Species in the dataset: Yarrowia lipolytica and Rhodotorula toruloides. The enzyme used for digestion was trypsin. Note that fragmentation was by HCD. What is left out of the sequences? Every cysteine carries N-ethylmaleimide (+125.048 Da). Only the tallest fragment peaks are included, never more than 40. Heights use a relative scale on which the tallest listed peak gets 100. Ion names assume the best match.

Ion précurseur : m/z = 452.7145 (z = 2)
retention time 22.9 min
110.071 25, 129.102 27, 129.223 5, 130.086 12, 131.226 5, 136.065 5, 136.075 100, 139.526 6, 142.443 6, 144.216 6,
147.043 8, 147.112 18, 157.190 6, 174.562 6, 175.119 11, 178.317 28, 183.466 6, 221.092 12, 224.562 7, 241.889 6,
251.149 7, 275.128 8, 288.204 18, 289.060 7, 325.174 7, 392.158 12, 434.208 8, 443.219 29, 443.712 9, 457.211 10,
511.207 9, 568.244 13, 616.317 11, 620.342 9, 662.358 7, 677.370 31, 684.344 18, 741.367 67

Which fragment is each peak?
129.102 y1-H2O, 130.086 y1-NH3, 136.075 imm. Y, 147.112 y1, 221.092 b2, 443.712 parent-H2O 2+, 457.211 y3, 568.244 y4-NH3, 620.342 y5-CH4SO, 684.344 y5, 741.367 y6

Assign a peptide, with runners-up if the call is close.
YGVQM[Oxidation]YK, probability 95%

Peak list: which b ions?
b2.

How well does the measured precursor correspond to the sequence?
Using the theoretical m/z of 452.7153, one obtains an error of -1.8 ppm.

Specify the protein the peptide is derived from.
Serine/threonine-protein phosphatase (Rt10032_c06g2952, A0A511KGA1, Rhodotorula toruloides), residues 372 to 378; the same sequence is also encoded elsewhere (other genes: 2).